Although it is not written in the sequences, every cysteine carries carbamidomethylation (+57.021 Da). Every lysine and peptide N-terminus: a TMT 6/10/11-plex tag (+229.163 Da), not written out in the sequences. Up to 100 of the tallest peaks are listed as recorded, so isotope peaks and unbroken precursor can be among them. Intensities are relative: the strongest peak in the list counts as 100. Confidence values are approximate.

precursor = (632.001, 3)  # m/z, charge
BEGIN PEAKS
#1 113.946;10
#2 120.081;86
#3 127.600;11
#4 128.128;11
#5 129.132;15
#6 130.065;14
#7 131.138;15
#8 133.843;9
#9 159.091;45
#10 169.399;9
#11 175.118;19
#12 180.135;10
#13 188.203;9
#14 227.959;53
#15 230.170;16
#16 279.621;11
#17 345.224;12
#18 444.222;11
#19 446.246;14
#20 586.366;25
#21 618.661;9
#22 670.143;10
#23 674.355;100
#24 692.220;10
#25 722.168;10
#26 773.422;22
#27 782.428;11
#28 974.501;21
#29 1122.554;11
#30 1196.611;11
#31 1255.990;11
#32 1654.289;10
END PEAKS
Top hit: SELDVFSDWLQVAR
Probability correct: 99%
Chemical formula: C83[13C]4H133N20[15N]O26
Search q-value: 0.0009
Protein match: Short stop, isoform H (shot, A1Z9J3)
Protein positions: 5063-5076
Taxon: Drosophila melanogaster
Observed mass: 1892.981 Da
Order not fixed by the main ion series: S1-E2, L3-D4, S7-D8, L10-Q11, V12-A13
Identified fragments: 120.081 [immonium F], 128.128 [reporter], 129.132 [reporter], 131.138 [reporter], 159.091 [immonium W], 175.118 [y_1], 230.170 [whole tag], 345.224 [y_3], 446.246 [b_2], 586.366 [y_5], 674.355 [b_4], 773.422 [b_5], 974.501 [y_8], 1122.554 [b_8]

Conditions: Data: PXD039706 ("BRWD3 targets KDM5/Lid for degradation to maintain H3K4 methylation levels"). The sample under study is from Drosophila melanogaster. Sample details: material: embryos; time: 18-24 h after egg laying; extract: anti-HA immunoprecipitation; mixed conditions: BRWD3-HA IP and Oregon-R control IP, 3 replicates each. The proteins had been digested by trypsin. Spectra from Orbitrap Fusion, fragmentation method HCD.